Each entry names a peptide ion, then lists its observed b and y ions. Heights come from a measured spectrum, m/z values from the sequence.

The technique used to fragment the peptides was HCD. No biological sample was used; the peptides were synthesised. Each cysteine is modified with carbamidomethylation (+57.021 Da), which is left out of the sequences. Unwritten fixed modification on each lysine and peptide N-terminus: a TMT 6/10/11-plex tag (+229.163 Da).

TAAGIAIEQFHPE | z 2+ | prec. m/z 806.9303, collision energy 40
> mz:148.060 | i:20 | id:y_1
> mz:245.113 | i:560 | id:y_2
> mz:331.218 | i:150 | id:b_1
> mz:382.172 | i:80 | id:y_3
> mz:402.255 | i:180 | id:b_2
> mz:473.292 | i:200 | id:b_3
> mz:530.314 | i:470 | id:b_4
> mz:643.398 | i:610 | id:b_5
> mz:714.435 | i:1000 | id:b_6
> mz:827.519 | i:270 | id:b_7
> mz:956.561 | i:260 | id:b_8
> mz:1084.620 | i:130 | id:b_9
> mz:1231.688 | i:20 | id:b_10

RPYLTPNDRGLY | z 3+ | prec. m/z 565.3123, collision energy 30
> mz:182.081 | i:510 | id:y_1
> mz:193.639 | i:80 | id:b_1^2+
> mz:295.165 | i:80 | id:y_2
> mz:323.697 | i:130 | id:b_3^2+
> mz:380.239 | i:280 | id:b_4^2+
> mz:417.709 | i:460 | id:y_7^2+
> mz:430.763 | i:540 | id:b_5^2+
> mz:468.233 | i:140 | id:y_8^2+
> mz:508.288 | i:690 | id:y_4
> mz:593.825 | i:940 | id:b_8^2+
> mz:623.315 | i:110 | id:y_5
> mz:700.386 | i:100 | id:b_10^2+
> mz:737.358 | i:200 | id:y_6
> mz:834.410 | i:1000 | id:y_7
> mz:935.458 | i:190 | id:y_8

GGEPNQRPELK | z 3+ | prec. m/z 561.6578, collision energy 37
> mz:287.192 | i:57 | id:b_1
> mz:344.213 | i:94 | id:b_2
> mz:358.231 | i:170 | id:y_4^2+
> mz:376.276 | i:245 | id:y_1
> mz:436.282 | i:38 | id:y_5^2+
> mz:473.256 | i:962 | id:b_3
> mz:484.759 | i:509 | id:b_7^2+
> mz:489.360 | i:302 | id:y_2
> mz:500.311 | i:76 | id:y_6^2+
> mz:570.308 | i:38 | id:b_4
> mz:597.807 | i:189 | id:b_9^2+
> mz:605.859 | i:887 | id:y_8^2+
> mz:618.402 | i:76 | id:y_3
> mz:654.349 | i:57 | id:b_10^2+
> mz:670.380 | i:38 | id:y_9^2+
> mz:684.351 | i:208 | id:b_5
> mz:698.891 | i:57 | id:y_10^2+
> mz:715.455 | i:1000 | id:y_4
> mz:812.410 | i:113 | id:b_6

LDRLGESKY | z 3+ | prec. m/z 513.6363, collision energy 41
> mz:182.081 | i:186 | id:y_1
> mz:307.695 | i:371 | id:b_3^2+
> mz:343.254 | i:343 | id:b_1
> mz:457.269 | i:386 | id:b_6^2+
> mz:458.281 | i:814 | id:b_2
> mz:500.785 | i:100 | id:b_7^2+
> mz:539.339 | i:414 | id:y_2
> mz:541.314 | i:428 | id:y_7^2+
> mz:598.827 | i:214 | id:y_8^2+
> mz:626.371 | i:1000 | id:y_3
> mz:755.414 | i:329 | id:y_4
> mz:812.435 | i:814 | id:y_5
> mz:925.519 | i:500 | id:y_6
> mz:1000.562 | i:343 | id:b_7

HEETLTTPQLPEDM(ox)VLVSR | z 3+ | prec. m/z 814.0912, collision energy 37
> mz:175.119 | i:170 | id:y_1
> mz:248.639 | i:43 | id:b_2^2+
> mz:262.151 | i:277 | id:y_2
> mz:313.161 | i:298 | id:b_3^2+
> mz:361.219 | i:213 | id:y_3
> mz:363.685 | i:830 | id:b_4^2+
> mz:367.229 | i:383 | id:b_1
> mz:420.227 | i:213 | id:b_5^2+
> mz:470.750 | i:128 | id:b_6^2+
> mz:474.303 | i:234 | id:y_4
> mz:496.272 | i:340 | id:b_2
> mz:521.274 | i:64 | id:b_7^2+
> mz:531.268 | i:532 | id:y_9^2+
> mz:573.372 | i:149 | id:y_5
> mz:587.810 | i:43 | id:y_10^2+
> mz:625.314 | i:596 | id:b_3
> mz:633.830 | i:43 | id:b_9^2+
> mz:690.372 | i:64 | id:b_10^2+
> mz:700.366 | i:21 | id:y_12^2+
> mz:720.407 | i:192 | id:y_6
> mz:726.362 | i:979 | id:b_4
> mz:835.434 | i:170 | id:y_7
> mz:839.446 | i:724 | id:b_5
> mz:940.494 | i:426 | id:b_6
> mz:964.477 | i:106 | id:y_8
> mz:1041.541 | i:383 | id:b_7
> mz:1061.530 | i:1000 | id:y_9
> mz:1174.614 | i:128 | id:y_10
> mz:1266.653 | i:106 | id:b_9
> mz:1302.672 | i:21 | id:y_11
> mz:1379.737 | i:43 | id:b_10
> mz:1399.725 | i:85 | id:y_12

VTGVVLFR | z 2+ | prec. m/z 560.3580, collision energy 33
> mz:175.119 | i:960 | id:y_1
> mz:322.187 | i:70 | id:y_2
> mz:329.239 | i:550 | id:b_1
> mz:430.286 | i:150 | id:b_2
> mz:435.271 | i:70 | id:y_3
> mz:487.308 | i:170 | id:b_3
> mz:534.340 | i:70 | id:y_4
> mz:586.376 | i:670 | id:b_4
> mz:633.408 | i:60 | id:y_5
> mz:685.445 | i:1000 | id:b_5
> mz:690.430 | i:250 | id:y_6
> mz:791.477 | i:890 | id:y_7
> mz:798.529 | i:980 | id:b_6
> mz:945.597 | i:290 | id:b_7

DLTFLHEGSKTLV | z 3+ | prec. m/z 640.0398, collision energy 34
> mz:118.086 | i:10 | id:y_1
> mz:231.170 | i:40 | id:y_2
> mz:345.197 | i:220 | id:b_1
> mz:458.281 | i:140 | id:b_2
> mz:478.774 | i:430 | id:b_6^2+
> mz:543.295 | i:370 | id:b_7^2+
> mz:550.319 | i:310 | id:y_8^2+
> mz:559.329 | i:510 | id:b_3
> mz:571.806 | i:110 | id:b_8^2+
> mz:615.322 | i:50 | id:b_9^2+
> mz:680.395 | i:10 | id:y_10^2+
> mz:706.397 | i:950 | id:b_4
> mz:730.919 | i:10 | id:y_11^2+
> mz:776.508 | i:90 | id:y_5
> mz:787.461 | i:10 | id:y_12^2+
> mz:819.481 | i:1000 | id:b_5
> mz:833.529 | i:560 | id:y_6
> mz:956.540 | i:30 | id:b_6
> mz:962.572 | i:420 | id:y_7
> mz:1099.631 | i:90 | id:y_8

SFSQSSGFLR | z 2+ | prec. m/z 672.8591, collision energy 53
> mz:175.119 | i:1000 | id:y_1
> mz:288.203 | i:120 | id:y_2
> mz:317.202 | i:640 | id:b_1
> mz:435.271 | i:40 | id:y_3
> mz:464.271 | i:420 | id:b_2
> mz:492.293 | i:50 | id:y_4
> mz:551.303 | i:380 | id:b_3
> mz:579.325 | i:40 | id:y_5
> mz:666.357 | i:30 | id:y_6
> mz:679.361 | i:210 | id:b_4
> mz:766.393 | i:100 | id:b_5
> mz:853.425 | i:40 | id:b_6
> mz:881.448 | i:20 | id:y_8
> mz:910.447 | i:30 | id:b_7

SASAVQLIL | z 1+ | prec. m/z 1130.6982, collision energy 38
> mz:317.202 | i:200 | id:b_1
> mz:388.239 | i:220 | id:b_2
> mz:475.271 | i:590 | id:b_3
> mz:546.308 | i:1000 | id:b_4
> mz:645.377 | i:650 | id:b_5
> mz:773.435 | i:820 | id:b_6
> mz:886.520 | i:210 | id:b_7
> mz:999.604 | i:30 | id:b_8

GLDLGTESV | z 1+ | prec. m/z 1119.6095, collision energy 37
> mz:287.192 | i:200 | id:b_1
> mz:400.276 | i:130 | id:b_2
> mz:515.303 | i:1000 | id:b_3
> mz:628.387 | i:120 | id:b_4
> mz:685.408 | i:150 | id:b_5
> mz:786.456 | i:70 | id:b_6
> mz:915.498 | i:60 | id:b_7
> mz:1002.531 | i:20 | id:b_8

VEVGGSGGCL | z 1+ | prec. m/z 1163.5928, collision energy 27
> mz:292.133 | i:50 | id:y_2
> mz:329.239 | i:390 | id:b_1
> mz:349.154 | i:10 | id:y_3
> mz:406.175 | i:20 | id:y_4
> mz:458.281 | i:750 | id:b_2
> mz:493.208 | i:30 | id:y_5
> mz:550.229 | i:40 | id:y_6
> mz:557.350 | i:1000 | id:b_3
> mz:607.250 | i:130 | id:y_7
> mz:614.371 | i:390 | id:b_4
> mz:671.393 | i:270 | id:b_5
> mz:706.319 | i:130 | id:y_8
> mz:758.425 | i:370 | id:b_6
> mz:815.446 | i:220 | id:b_7
> mz:835.361 | i:150 | id:y_9
> mz:872.468 | i:230 | id:b_8
> mz:1032.498 | i:330 | id:b_9

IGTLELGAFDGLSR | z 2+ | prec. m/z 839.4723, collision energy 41
> mz:175.119 | i:220 | id:y_1
> mz:262.151 | i:50 | id:y_2
> mz:343.254 | i:150 | id:b_1
> mz:375.235 | i:20 | id:y_3
> mz:383.198 | i:10 | id:y_7^2+
> mz:400.276 | i:110 | id:b_2
> mz:432.257 | i:1000 | id:y_4
> mz:501.323 | i:180 | id:b_3
> mz:547.283 | i:40 | id:y_5
> mz:614.407 | i:120 | id:b_4
> mz:694.352 | i:20 | id:y_6
> mz:743.450 | i:300 | id:b_5
> mz:765.389 | i:20 | id:y_7
> mz:822.410 | i:70 | id:y_8
> mz:856.534 | i:80 | id:b_6
> mz:913.556 | i:130 | id:b_7
> mz:935.495 | i:110 | id:y_9
> mz:984.593 | i:90 | id:b_8
> mz:1064.537 | i:40 | id:y_10
> mz:1131.661 | i:10 | id:b_9
> mz:1177.621 | i:30 | id:y_11
> mz:1246.688 | i:50 | id:b_10
> mz:1278.669 | i:20 | id:y_12
> mz:1303.710 | i:20 | id:b_11
> mz:1335.690 | i:100 | id:y_13